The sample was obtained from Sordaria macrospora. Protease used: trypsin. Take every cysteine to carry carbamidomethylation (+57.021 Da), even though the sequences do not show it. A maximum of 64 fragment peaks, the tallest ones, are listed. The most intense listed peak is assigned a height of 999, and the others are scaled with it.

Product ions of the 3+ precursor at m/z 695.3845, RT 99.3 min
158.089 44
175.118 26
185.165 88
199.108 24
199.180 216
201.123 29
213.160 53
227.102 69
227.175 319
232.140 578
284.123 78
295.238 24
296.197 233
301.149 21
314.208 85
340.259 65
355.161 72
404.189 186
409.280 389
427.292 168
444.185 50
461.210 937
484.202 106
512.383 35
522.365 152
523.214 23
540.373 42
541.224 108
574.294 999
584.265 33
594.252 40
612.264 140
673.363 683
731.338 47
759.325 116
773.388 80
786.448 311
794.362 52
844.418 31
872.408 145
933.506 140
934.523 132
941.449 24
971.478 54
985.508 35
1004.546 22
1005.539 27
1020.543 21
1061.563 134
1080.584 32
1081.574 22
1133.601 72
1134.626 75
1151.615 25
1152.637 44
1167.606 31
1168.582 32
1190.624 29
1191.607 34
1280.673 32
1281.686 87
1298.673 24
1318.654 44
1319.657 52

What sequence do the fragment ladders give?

The neutral mass of the precursor (m/z 695.3845, 3+) is 2083.132 Da.

y series, reading in from the C-terminus, initial value water plus a proton (19.018):
y1 175.118: +156.100 = R
y2 232.140: +57.022 = G
y4 404.189: +172.049 = perhaps D + G (order unknown)
y5 461.210: +57.021 = G
y6 574.294: +113.084 = L/I
y7 673.363: +99.069 = V
y8 786.448: +113.085 = L/I
y9 933.506: +147.058 = F
y10 1004.546: +71.040 = A
y11 1061.563: +57.017 = G
y12 1190.624: +129.061 = E
Delta mass, final y ion to intact peptide (MH+): 893.51 = a gap of unknown composition

With a proton (1.007) as the starting point, the b ladder from the N-terminus reads:
b2 227.175: +226.168 = perhaps L/I + L/I
b3 340.259: +113.084 = L/I
b4 427.292: +87.033 = S
b5 540.373: +113.081 = L/I
b 1080.584: +540.211 = a gap of unknown composition
b 1151.615: +71.031 = A

Joining the ladders at b 540.373 and y 1190.624: 354.15 = a gap of unknown composition

That gives [226.168]LSL[354.15]EGAFLVLG[172.049]GR; these steps do not settle the rest. Leu and Ile weigh the same, so both are written L.

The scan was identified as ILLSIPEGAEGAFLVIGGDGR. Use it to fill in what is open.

IL weighs 226.168, for the gap of 226.168.
PEGA weighs 354.154, for the gap of 354.15.
GD weighs 172.048, for the gap of 172.049.
The peptide's calculated mass is 2083.131 Da.

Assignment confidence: 0.99
Peak identities: 175.118 = y1, 232.140 = y2, 404.189 = y4, 461.210 = y5, 574.294 = y6, 673.363 = y7, 786.448 = y8, 933.506 = y9, 1004.546 = y10, 1061.563 = y11, 1190.624 = y12, 1318.654 = y14, 227.175 = b2, 340.259 = b3, 427.292 = b4, 540.373 = b5, 1080.584 = b11, 1151.615 = b12, 158.089 = y1-NH3, 444.185 = y5-NH3, 409.280 = b4-H2O, 522.365 = b5-H2O, 1133.601 = b12-H2O, 1280.673 = b13-H2O, 199.180 = a2, 512.383 = a5, 185.165 = internal LV-CO, 199.108 = internal PE-CO, 201.123 = internal LS, 213.160 = internal LV, 227.102 = internal PE, 284.123 = internal PEG, 296.197 = internal LLS-H2O, 314.208 = internal LLS, 355.161 = internal PEGA, 484.202 = internal PEGAE, 541.224 = internal PEGAEG, 1319.657 = y14 13C